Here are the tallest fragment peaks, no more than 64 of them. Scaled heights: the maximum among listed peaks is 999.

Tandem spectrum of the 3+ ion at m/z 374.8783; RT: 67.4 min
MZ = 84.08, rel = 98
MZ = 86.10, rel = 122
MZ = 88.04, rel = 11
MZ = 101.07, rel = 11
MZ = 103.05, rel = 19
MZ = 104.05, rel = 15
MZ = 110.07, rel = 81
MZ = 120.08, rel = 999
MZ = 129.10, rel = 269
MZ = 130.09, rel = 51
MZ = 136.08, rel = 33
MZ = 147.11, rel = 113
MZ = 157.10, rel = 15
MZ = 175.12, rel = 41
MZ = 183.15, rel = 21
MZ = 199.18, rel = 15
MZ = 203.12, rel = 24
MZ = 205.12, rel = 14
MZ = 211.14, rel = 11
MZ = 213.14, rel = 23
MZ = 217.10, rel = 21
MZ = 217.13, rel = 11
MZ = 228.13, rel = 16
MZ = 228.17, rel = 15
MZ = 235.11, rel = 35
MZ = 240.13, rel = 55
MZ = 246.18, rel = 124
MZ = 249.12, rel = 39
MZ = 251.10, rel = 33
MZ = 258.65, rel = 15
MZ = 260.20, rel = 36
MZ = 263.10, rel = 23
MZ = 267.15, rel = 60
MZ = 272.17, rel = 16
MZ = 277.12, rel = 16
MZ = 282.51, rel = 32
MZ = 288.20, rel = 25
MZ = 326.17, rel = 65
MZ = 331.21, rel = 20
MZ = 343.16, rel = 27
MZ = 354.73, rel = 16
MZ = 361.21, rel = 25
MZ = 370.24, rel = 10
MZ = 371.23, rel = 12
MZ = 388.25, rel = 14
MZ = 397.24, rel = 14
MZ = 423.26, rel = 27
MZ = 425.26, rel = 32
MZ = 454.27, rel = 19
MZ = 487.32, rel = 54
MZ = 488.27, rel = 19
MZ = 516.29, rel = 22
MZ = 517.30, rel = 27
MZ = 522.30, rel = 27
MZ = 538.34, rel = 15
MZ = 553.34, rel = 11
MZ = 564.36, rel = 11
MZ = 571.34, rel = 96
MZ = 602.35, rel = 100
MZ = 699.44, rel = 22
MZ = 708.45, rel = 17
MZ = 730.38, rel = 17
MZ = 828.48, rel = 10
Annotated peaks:
84.08  imm(K-NH3)
86.10  imm(L/I)
88.04  imm(D)
120.08  imm(F)
129.10  y1-H2O
130.09  y1-NH3
147.11  y1
183.15  int(PI-CO)
211.14  int(PI)
228.17  y2-H2O
246.18  y2
249.12  int(FE-CO)
267.15  a2
277.12  int(FE)
326.17  int(PID)
361.21  y3
454.27  int(KPID)
488.27  y8 2+
553.34  y5-H2O
571.34  y5
699.44  y6
828.48  y7
Matches:
1) FFEKPIDVK: 0.99
PTMs: none; Molecular formula: C55H83N11O14; Mass error: +0.9 ppm; Bonds covered: 7 of 8; Source protein: TBC1 domain family member 8B (TBC1D8B, Q0IIM8); Location: 1095-1103; Organism: Homo sapiens; Precursor neutral mass: 1121.613 Da

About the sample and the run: Species listed for the study: Homo sapiens and Mus musculus. Cleaved with trypsin. Instrument | Q Exactive.